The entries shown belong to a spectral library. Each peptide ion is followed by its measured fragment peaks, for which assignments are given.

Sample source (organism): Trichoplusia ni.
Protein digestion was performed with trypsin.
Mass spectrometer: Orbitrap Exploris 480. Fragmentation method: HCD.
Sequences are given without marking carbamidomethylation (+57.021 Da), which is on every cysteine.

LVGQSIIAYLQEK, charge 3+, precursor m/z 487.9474
136.076;67 "immonium Y",147.113;15 "y1",169.061;11,185.164;44 "a2",186.087;20 "internal GQ",201.123;14 "internal SI",
207.113;21 "internal AY-CO",213.159;33 "b2",229.142;10,235.107;18 "internal AY",242.150;16 "internal LQ",249.159;15,
255.109;26 "internal GQS-H2O",258.107;12 "internal QE",258.145;17 "y2-H2O",273.119;14 "internal GQS",276.155;23 "y2",285.156;14 "internal VGQ",
285.685;11,296.197;13 "internal SII-H2O",314.209;12 "internal SII",348.192;21 "internal IAY",368.193;23,386.203;29 "y3-H2O",
387.186;39 "y3-NH3",395.265;17,398.239;13 "b4",404.214;29 "y3",440.253;14,467.262;21 "b5-H2O",
476.251;11 "internal AYLQ",485.273;32 "b5",499.284;13 "y4-H2O",517.298;61 "y4",580.348;12 "b6-H2O",598.355;22 "b6",
680.363;74 "y5",751.399;100 "y6",864.484;55 "y7",1064.594;11 "y9"
ID confidence: high, 99%

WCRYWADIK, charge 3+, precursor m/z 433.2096
120.081;10,129.102;86 "y1-H2O",130.065;35,130.086;49 "y1-NH3",132.081;44,136.076;9 "immonium Y",
147.113;84 "y1",159.092;100 "immonium W",167.093;5,170.060;98,187.071;5 "internal AD",201.123;5,
242.187;8 "y2-H2O",260.197;86 "y2",270.108;10,300.113;5,317.138;5 "internal CR",322.642;7,
336.195;6,343.191;10,343.443;5,375.224;4 "y3",390.175;11,404.173;23,
446.261;9 "y4",497.200;12,503.219;5 "b3",529.299;10,556.270;20 "y8++",638.288;5 "a4",
666.283;7 "b4",692.315;9,780.361;7,835.328;6 "b5-NH3",852.346;90,862.453;5,
892.338;7,907.352;14,965.431;6,1038.430;6 "b7"
ID confidence: high, 99%

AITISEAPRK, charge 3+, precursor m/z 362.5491
129.102;5 "y1-H2O",130.086;2 "y1-NH3",136.076;2,142.123;4,143.118;4,147.113;3 "y1",
157.133;70 "a2",169.133;3,185.128;11 "b2",187.144;100 "internal IT-CO",189.087;3 "internal SE-CO",197.129;3 "internal IT-H2O",
212.139;2,215.139;14 "internal IT",217.082;6 "internal SE",226.155;2,236.155;2 "y4++",244.165;4,
272.172;2,291.673;2 "y5-H2O++",343.210;3,344.192;11 "y6++",383.242;3 "y3-NH3",400.267;12 "y3",
400.735;4 "y7++",444.608;4,451.260;2 "y8++",451.759;3,456.251;2,471.304;22 "y4",
518.847;2,530.833;2,544.830;2,559.283;16,600.347;13 "y5",669.369;2 "y6-H2O",
670.356;3 "y6-NH3",687.378;98 "y6",697.367;2,800.464;4 "y7"
ID confidence: high, 98%